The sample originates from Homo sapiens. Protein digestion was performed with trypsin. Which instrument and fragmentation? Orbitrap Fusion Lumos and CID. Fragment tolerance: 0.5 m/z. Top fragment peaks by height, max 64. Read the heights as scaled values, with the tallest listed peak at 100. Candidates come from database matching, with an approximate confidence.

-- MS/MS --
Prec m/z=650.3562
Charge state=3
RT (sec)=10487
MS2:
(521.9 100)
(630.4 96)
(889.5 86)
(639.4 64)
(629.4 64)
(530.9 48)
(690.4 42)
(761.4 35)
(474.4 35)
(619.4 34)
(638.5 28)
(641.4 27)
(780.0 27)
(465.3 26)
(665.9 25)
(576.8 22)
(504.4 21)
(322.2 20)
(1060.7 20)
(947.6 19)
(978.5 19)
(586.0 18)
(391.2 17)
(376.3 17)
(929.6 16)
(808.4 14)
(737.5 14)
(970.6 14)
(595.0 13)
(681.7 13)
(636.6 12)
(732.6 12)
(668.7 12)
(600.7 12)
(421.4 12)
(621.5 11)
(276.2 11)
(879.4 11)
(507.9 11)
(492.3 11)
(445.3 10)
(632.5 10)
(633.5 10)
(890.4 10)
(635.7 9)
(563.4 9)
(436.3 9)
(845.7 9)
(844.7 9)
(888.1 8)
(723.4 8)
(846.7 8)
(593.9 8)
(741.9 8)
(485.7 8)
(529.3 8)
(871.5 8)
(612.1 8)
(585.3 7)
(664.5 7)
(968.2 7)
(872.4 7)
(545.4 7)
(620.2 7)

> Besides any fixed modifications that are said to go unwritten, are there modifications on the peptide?
Yes, it carries a TMT 6/10/11-plex tag on the N-terminus.

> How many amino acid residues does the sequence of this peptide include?
15 residues.

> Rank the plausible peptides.
[+229.1629]-ELLFNTIQAADIDTR
Posterior probability: 0.99

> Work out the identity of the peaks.
ion	m/z
b7-H2O++	521.9
b9++	630.4
y8+	889.5
b7++	530.9
y6+	690.4
y7+	761.4
b6++	474.4
y5+	619.4
b12++	780.0
b10++	665.9
y4+	504.4
b7+	1060.7
b6+	947.6
b8-H2O++	586.0
y3+	391.2
b6-H2O+	929.6
b8++	595.0
b4+	732.6
b9-H2O++	621.5
y2+	276.2
y8++	445.3
y8+ isotope	890.4
b14++	888.1
b11++	723.4
y8-H2O+	871.5
b3+	585.3
y5+ isotope	620.2

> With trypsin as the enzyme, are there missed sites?
Zero.

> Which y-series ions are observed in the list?
y2, y3, y4, y5, y6, y7 and y8.